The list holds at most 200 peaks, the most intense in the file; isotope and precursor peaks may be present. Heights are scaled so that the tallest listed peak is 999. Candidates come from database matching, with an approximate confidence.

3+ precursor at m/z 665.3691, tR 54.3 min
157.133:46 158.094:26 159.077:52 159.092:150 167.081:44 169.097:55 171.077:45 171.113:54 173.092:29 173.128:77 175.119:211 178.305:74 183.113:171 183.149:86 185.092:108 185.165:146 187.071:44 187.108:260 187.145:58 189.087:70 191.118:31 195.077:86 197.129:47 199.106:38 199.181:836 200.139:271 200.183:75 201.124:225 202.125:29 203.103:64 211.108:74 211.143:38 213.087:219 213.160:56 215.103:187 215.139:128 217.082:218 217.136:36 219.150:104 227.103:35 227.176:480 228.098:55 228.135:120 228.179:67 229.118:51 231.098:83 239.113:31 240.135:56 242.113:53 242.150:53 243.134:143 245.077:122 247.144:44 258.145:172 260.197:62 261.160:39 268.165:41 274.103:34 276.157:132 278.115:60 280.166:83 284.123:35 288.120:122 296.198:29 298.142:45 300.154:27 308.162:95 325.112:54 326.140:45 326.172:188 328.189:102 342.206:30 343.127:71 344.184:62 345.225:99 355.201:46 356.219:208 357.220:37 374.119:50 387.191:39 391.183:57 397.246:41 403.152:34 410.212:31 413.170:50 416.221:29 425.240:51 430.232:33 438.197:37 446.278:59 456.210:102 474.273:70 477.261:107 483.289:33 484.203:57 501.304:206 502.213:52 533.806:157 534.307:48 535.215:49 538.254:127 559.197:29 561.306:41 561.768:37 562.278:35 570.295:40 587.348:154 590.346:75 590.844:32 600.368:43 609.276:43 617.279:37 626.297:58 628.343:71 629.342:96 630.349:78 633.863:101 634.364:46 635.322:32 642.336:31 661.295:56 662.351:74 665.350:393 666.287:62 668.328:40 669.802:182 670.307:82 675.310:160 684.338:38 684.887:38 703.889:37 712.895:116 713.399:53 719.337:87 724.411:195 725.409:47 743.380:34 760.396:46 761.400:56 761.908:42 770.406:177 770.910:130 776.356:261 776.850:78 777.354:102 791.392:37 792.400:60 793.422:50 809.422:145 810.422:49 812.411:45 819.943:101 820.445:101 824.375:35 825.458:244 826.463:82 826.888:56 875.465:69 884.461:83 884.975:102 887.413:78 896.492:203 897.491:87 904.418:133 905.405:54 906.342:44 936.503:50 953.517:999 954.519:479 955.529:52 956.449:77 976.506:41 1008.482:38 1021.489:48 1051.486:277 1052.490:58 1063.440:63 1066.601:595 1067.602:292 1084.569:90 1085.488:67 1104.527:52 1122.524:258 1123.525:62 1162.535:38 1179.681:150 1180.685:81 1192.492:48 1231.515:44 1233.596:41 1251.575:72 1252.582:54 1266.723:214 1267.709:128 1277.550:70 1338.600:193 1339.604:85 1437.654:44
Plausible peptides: {"LLEVN(deam)GTSLLGATHLEAVR": "99%"}
Mods: deamidation on N5; Monoisotopic mass: 1993.0844 Da; Precursor error: +0.5 ppm; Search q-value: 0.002; Observed mass: 1993.085 Da; Residues the ladder does not order: G6-T7, A17-V18
Peak annotations: 158.094 y_1-NH3, 159.077 internal GT, 171.077 internal TS-H2O, 171.113 internal LG, 173.092 internal AT, 173.128 internal SL-CO, 175.119 y_1, 183.113 internal SL-H2O, 187.108 internal VN(deam)-CO, 189.087 internal TS, 199.181 a_2, 200.183 a_2 iso1, 201.124 internal SL, 202.125 internal SL iso1, 211.108 internal EV-H2O, 215.103 internal VN(deam), 215.139 internal LE-CO, 227.176 b_2, 228.179 b_2 iso1, 229.118 internal EV, 239.113 internal TH, 242.150 internal LGA, 243.134 internal LE, 274.103 internal N(deam)GT, 300.154 internal EAV, 345.225 y_3, 356.219 b_3, 357.220 b_3 iso1, 474.273 y_4, 477.261 y_9++, 533.806 y_10++, 534.307 y_10++ iso1, 587.348 y_5, 590.346 y_11++, 590.844 y_11++ iso1, 633.863 y_12++, 634.364 y_12++ iso1, 703.889 y_14-H2O++, 712.895 y_14++, 713.399 y_14++ iso1, 724.411 y_6, 725.409 y_6 iso1, 761.400 y_15-H2O++, 761.908 y_15-H2O++ iso1, 770.406 y_15++, 770.910 y_15++ iso1, 819.943 y_16++, 820.445 y_16++ iso1, 825.458 y_7, 826.463 y_7 iso1, 875.465 y_17-H2O++, 884.461 y_17++, 896.492 y_8, 897.491 y_8 iso1, 936.503 y_9-NH3, 953.517 y_9, 954.519 y_9 iso1, 955.529 y_9 iso2, 1066.601 y_10, 1067.602 y_10 iso1, 1179.681 y_11, 1180.685 y_11 iso1, 1266.723 y_12

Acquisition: The sample: organism: Dichocoenia stokesii; material: coral nubbin (tissue with skeleton). The peptides come from proteins digested with trypsin. Measured on Orbitrap Fusion Lumos.